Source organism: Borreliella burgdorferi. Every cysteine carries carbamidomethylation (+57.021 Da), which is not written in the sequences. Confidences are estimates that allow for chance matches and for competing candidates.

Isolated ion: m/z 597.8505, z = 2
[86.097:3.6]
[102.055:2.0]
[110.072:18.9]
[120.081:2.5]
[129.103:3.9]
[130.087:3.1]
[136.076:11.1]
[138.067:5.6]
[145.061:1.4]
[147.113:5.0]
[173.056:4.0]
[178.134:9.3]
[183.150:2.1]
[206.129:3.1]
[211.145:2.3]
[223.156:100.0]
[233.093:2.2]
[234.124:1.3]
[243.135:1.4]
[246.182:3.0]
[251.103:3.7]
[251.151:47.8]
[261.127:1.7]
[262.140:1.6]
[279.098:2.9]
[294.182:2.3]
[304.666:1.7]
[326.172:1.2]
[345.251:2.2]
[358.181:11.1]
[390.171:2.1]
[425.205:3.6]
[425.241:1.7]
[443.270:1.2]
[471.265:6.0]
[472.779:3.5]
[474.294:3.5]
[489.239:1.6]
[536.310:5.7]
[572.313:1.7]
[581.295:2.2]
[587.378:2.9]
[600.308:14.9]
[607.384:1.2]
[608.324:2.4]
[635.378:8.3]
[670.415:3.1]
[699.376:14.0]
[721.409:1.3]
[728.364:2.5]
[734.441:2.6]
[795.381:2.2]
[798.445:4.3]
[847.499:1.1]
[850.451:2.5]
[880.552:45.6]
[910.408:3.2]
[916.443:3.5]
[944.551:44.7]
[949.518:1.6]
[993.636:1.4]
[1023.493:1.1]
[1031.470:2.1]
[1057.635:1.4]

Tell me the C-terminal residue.
K, that is, lysine.

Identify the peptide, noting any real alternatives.
HIPIM[+15.9949]IEVVK - high

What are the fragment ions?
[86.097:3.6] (immonium L/I)
[102.055:2.0] (immonium E)
[110.072:18.9] (immonium H)
[120.081:2.5] (n/a)
[129.103:3.9] (y1-H2O)
[130.087:3.1] (y1-NH3)
[136.076:11.1] (n/a)
[138.067:5.6] (n/a)
[145.061:1.4] (n/a)
[147.113:5.0] (y1)
[173.056:4.0] (n/a)
[178.134:9.3] (n/a)
[183.150:2.1] (internal IP-CO)
[206.129:3.1] (n/a)
[211.145:2.3] (internal IP)
[223.156:100.0] (a2)
[233.093:2.2] (n/a)
[234.124:1.3] (n/a)
[243.135:1.4] (internal IE)
[246.182:3.0] (y2)
[251.103:3.7] (n/a)
[251.151:47.8] (b2)
[261.127:1.7] (internal IM[+15.9949])
[262.140:1.6] (n/a)
[279.098:2.9] (n/a)
[294.182:2.3] (n/a)
[304.666:1.7] (b5^2)
[326.172:1.2] (n/a)
[345.251:2.2] (y3)
[358.181:11.1] (internal PIM[+15.9949])
[390.171:2.1] (internal M[+15.9949]IE)
[425.205:3.6] (n/a)
[425.241:1.7] (n/a)
[443.270:1.2] (n/a)
[471.265:6.0] (internal IPIM[+15.9949])
[472.779:3.5] (y8^2)
[474.294:3.5] (y4)
[489.239:1.6] (internal M[+15.9949]IEV)
[536.310:5.7] (n/a)
[572.313:1.7] (n/a)
[581.295:2.2] (n/a)
[587.378:2.9] (y5)
[600.308:14.9] (internal PIM[+15.9949]IE)
[607.384:1.2] (n/a)
[608.324:2.4] (b5)
[635.378:8.3] (n/a)
[670.415:3.1] (y6-CH4SO)
[699.376:14.0] (internal PIM[+15.9949]IEV)
[721.409:1.3] (b6)
[728.364:2.5] (n/a)
[734.441:2.6] (n/a)
[795.381:2.2] (n/a)
[798.445:4.3] (n/a)
[847.499:1.1] (y7)
[850.451:2.5] (b7)
[880.552:45.6] (y8-CH4SO)
[910.408:3.2] (n/a)
[916.443:3.5] (n/a)
[944.551:44.7] (y8)
[949.518:1.6] (b8)
[993.636:1.4] (y9-CH4SO)
[1023.493:1.1] (n/a)
[1031.470:2.1] (n/a)
[1057.635:1.4] (y9)

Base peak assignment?
m/z 223.156 is due to a2, that is, the first 2 residues (HI), charge 1+, minus CO.